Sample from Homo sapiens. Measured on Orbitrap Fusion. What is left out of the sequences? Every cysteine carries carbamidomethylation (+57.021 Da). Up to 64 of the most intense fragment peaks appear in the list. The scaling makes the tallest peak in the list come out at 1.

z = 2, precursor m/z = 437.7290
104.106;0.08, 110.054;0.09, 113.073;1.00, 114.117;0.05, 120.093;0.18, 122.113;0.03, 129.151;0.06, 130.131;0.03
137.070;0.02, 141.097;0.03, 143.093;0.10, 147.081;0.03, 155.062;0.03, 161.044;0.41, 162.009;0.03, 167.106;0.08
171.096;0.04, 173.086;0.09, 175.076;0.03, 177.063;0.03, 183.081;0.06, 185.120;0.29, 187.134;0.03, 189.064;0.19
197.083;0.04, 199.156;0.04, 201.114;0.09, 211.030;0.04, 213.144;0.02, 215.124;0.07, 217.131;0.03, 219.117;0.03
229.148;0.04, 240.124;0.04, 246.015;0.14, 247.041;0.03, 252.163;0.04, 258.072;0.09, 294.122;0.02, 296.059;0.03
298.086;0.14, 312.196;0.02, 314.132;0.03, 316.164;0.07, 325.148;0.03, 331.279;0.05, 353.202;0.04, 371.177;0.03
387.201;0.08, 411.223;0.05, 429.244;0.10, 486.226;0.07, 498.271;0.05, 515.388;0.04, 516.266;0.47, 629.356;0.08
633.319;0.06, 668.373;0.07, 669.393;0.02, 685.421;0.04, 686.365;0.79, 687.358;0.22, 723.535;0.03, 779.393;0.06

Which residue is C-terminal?
Residue: arginine (R).

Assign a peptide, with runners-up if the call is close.
GMGLSLMR(+10.01) (99%)

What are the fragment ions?
185.120	y1
316.164	y2
429.244	y3
516.266	y4
629.356	y5
686.365	y6
189.064	b2
411.223	y3-H2O
498.271	y4-H2O
668.373	y6-H2O
687.358	y6 13C